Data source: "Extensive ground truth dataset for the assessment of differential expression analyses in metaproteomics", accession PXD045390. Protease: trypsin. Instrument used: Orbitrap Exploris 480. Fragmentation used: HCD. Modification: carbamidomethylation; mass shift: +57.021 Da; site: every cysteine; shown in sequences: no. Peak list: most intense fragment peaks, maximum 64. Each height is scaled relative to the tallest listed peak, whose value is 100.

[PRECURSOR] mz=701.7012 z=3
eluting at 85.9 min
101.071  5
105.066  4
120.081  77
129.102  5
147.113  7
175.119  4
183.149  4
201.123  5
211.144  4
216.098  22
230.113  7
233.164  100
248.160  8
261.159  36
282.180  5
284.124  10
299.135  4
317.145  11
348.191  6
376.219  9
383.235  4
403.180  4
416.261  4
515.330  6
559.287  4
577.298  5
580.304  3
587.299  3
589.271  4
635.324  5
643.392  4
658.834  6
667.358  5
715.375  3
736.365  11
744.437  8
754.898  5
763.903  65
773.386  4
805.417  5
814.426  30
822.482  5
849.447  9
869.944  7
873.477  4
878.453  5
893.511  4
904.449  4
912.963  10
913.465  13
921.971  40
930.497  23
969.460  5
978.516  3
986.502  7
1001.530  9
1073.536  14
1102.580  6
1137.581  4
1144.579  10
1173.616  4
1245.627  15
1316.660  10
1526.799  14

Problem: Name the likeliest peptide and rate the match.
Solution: FLSQTPLATASHLTCVGATK
Match confidence: 0.99
Runners-up: -

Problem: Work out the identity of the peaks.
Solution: 101.07 [imm Q], 120.08 [imm F], 129.10 [y1-H2O], 147.11 [y1], 183.15 [internal-PL-CO], 201.12 [internal-LS], 211.14 [internal-PL], 216.10 [internal-SQ], 230.11 [internal-QT], 233.16 [a2], 248.16 [y2], 261.16 [b2], 282.18 [internal-PLA], 299.14 [internal-SQT-H2O], 317.15 [internal-SQT], 348.19 [b3], 376.22 [y4], 559.29 [b5-H2O], 577.30 [b5], 635.32 [y6], 658.83 [y13²⁺], 715.38 [y14²⁺], 736.37 [y7], 754.90 [y15-H2O²⁺], 763.90 [y15²⁺], 805.42 [y16-H2O²⁺], 814.43 [y16²⁺], 849.45 [y8], 869.94 [y17-NH3²⁺], 878.45 [y17²⁺], 912.96 [y18-H2O²⁺], 913.47 [y18-NH3²⁺], 921.97 [y18²⁺], 978.52 [y19²⁺], 986.50 [y9], 1073.54 [y10], 1144.58 [y11], 1245.63 [y12], 1316.66 [y13], 1526.80 [y15]
Probably mixed in: DSVTQATGVAATAGETQVQLR/3 at m/z 701.69, with 175.12 [y1], 403.18 [b4], 416.26 [y3], 515.33 [y4], 643.39 [y5], 744.44 [y6], 873.48 [y7], 930.50 [y8], 1001.53 [y9], 1102.58 [y10], 1173.62 [y11]